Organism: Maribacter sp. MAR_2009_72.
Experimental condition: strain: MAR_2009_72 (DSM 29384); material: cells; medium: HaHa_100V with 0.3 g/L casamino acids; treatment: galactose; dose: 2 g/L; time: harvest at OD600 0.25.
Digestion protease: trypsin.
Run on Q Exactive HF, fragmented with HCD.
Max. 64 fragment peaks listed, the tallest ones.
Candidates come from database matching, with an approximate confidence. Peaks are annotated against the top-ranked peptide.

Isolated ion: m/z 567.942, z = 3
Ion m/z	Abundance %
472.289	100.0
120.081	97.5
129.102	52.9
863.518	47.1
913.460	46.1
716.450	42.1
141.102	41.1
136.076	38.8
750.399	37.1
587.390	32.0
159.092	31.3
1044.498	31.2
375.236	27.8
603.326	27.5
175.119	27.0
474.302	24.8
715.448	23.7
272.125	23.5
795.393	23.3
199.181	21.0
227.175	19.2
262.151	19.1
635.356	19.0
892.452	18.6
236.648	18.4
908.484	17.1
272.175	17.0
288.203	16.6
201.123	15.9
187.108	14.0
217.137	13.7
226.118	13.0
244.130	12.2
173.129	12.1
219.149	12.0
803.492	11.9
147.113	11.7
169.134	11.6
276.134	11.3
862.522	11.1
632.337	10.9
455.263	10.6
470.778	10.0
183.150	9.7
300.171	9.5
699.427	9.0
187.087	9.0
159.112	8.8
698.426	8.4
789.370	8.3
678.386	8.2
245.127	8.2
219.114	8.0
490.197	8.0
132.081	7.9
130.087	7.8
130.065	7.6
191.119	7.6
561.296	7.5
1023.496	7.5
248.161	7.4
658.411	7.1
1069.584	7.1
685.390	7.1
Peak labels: 175.119 = y(1), 262.151 = y(2), 375.236 = y(3), 472.289 = y(4), 236.648 = y(4) 2+, 603.326 = y(5), 750.399 = y(6), 913.460 = y(7), 1044.498 = y(8), 300.171 = b(2), 789.370 = b(6), 245.127 = y(2)-NH3, 455.263 = y(4)-NH3, 272.175 = a(2), 173.129 = internal LS-CO, 201.123 = internal LS, 244.130 = internal DK, 490.197 = internal DDKM, 120.081 = Imm-F, 136.076 = Imm-Y, 159.092 = Imm-W
Sequence: IWDDKMYFMPLSR
P(correct): 99%
Chemical formula: C79H116N18O20S2
Monoisotopic mass: 1700.8055 Da
Backbone bonds with an ion: 9 of 12
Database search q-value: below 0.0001
Precursor neutral mass: 1700.804 Da
Likely interfering peptide: GDVFQLVLSR (2+), giving 272.125 = b(3), 474.302 = y(4), 587.390 = y(5), 715.448 = y(6)